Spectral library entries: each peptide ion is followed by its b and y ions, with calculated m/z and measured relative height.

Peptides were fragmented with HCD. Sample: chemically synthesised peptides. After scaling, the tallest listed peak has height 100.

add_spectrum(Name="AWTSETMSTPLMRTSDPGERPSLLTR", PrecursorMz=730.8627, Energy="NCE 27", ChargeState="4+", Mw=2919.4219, peaks={175.119: (2, "y1"), 258.124: (15, "b2"), 359.171: (3, "b3"), 563.322: (100, "y10²⁺"), 705.372: (5, "y19³⁺"), 749.052: (3, "y20³⁺"), 782.735: (8, "y21³⁺"), 825.749: (5, "y22³⁺"), 854.760: (9, "y23³⁺"), 882.428: (1, "b24³⁺"), 888.442: (22, "y24³⁺")})

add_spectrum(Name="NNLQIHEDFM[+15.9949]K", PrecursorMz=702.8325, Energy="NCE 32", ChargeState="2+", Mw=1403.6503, peaks={147.113: (32, "y1"), 229.093: (100, "b2"), 294.148: (26, "y2"), 342.177: (45, "b3"), 441.217: (19, "y3"), 470.236: (6, "b4"), 556.244: (17, "y4"), 588.790: (6, "y9²⁺"), 685.286: (15, "y5"), 822.345: (44, "y6"), 935.429: (25, "y7"), 964.448: (15, "b8"), 1063.488: (17, "y8"), 1111.517: (5, "b9")})

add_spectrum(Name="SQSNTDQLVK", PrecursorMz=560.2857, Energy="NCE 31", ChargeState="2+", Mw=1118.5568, peaks={147.113: (14, "y1"), 216.098: (55, "b2"), 246.181: (8, "y2"), 303.130: (7, "b3"), 359.265: (7, "y3"), 487.324: (9, "y4"), 602.351: (9, "y5"), 703.398: (13, "y6"), 817.441: (19, "y7"), 904.473: (100, "y8")})

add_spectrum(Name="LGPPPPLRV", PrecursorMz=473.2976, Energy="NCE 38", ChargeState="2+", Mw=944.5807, peaks={171.113: (4, "b2"), 242.666: (2, "y4²⁺"), 268.166: (2, "b3"), 291.192: (28, "y5²⁺"), 339.719: (38, "y6²⁺"), 365.218: (1, "b4"), 388.245: (8, "y7²⁺"), 484.324: (26, "y4"), 581.377: (79, "y5"), 678.430: (100, "y6"), 775.482: (7, "y7"), 832.504: (6, "y8")})

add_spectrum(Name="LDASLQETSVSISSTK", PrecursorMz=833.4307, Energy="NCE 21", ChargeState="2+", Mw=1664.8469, peaks={248.160: (9, "y2"), 335.193: (18, "y3"), 422.225: (55, "y4"), 535.309: (9, "y5"), 622.341: (100, "y6"), 628.330: (18, "b6"), 640.341: (18, "y12²⁺"), 721.409: (45, "y7"), 757.373: (18, "b7"), 808.441: (55, "y8"), 858.420: (27, "b8"), 909.489: (73, "y9"), 945.452: (9, "b9"), 1038.531: (82, "y10"), 1044.521: (27, "b10"), 1166.590: (18, "y11")})

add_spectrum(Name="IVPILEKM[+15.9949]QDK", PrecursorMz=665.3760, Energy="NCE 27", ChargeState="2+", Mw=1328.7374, peaks={147.113: (1, "y1"), 213.160: (6, "b2"), 454.231: (1, "y7²⁺"), 510.773: (1, "y8²⁺"), 559.300: (100, "y9²⁺"), 608.834: (4, "y10²⁺"), 794.371: (3, "y6"), 907.455: (8, "y7"), 1020.539: (1, "y8"), 1117.592: (19, "y9")})

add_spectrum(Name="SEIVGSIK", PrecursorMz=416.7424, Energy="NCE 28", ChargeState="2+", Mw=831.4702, peaks={147.113: (5, "y1"), 217.082: (67, "b2"), 252.163: (1, "y5²⁺"), 260.197: (5, "y2"), 308.705: (3, "y6²⁺"), 330.166: (12, "b3"), 347.229: (4, "y3"), 404.250: (37, "y4"), 503.319: (61, "y5"), 616.403: (100, "y6"), 745.445: (5, "y7")})

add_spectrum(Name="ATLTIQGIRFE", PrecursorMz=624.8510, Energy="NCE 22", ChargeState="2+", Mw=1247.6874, peaks={148.060: (11, "y1"), 173.092: (11, "b2"), 286.176: (4, "b3"), 295.129: (25, "y2"), 375.201: (2, "y6²⁺"), 387.224: (30, "b4"), 431.743: (5, "y7²⁺"), 451.230: (50, "y3"), 477.790: (11, "b9²⁺"), 500.308: (16, "b5"), 538.809: (31, "y9²⁺"), 551.324: (4, "b10²⁺"), 564.314: (9, "y4"), 589.332: (5, "y10²⁺"), 621.336: (72, "y5"), 628.366: (12, "b6"), 685.388: (7, "b7"), 749.394: (100, "y6"), 798.472: (9, "b8"), 862.478: (41, "y7"), 954.573: (31, "b9"), 963.526: (54, "y8"), 1076.610: (15, "y9"), 1101.641: (3, "b10")})

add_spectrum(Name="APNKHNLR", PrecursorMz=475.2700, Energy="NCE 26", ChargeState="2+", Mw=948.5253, peaks={169.097: (4, "b2"), 175.119: (12, "y1"), 334.204: (4, "y5²⁺"), 391.225: (26, "y6²⁺"), 402.246: (6, "y3"), 411.235: (14, "b4"), 439.751: (100, "y7²⁺"), 539.305: (67, "y4"), 548.294: (6, "b5"), 667.400: (24, "y5"), 775.421: (5, "b7"), 781.443: (31, "y6")})

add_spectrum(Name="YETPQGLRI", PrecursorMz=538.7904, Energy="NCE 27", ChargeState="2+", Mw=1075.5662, peaks={132.102: (3, "y1"), 288.203: (4, "y2"), 293.113: (68, "b2"), 342.214: (43, "y6²⁺"), 392.737: (34, "y7²⁺"), 394.161: (21, "b3"), 401.287: (2, "y3"), 458.309: (13, "y4"), 473.243: (1, "b8²⁺"), 586.367: (9, "y5"), 683.420: (100, "y6"), 784.468: (65, "y7"), 913.510: (12, "y8")})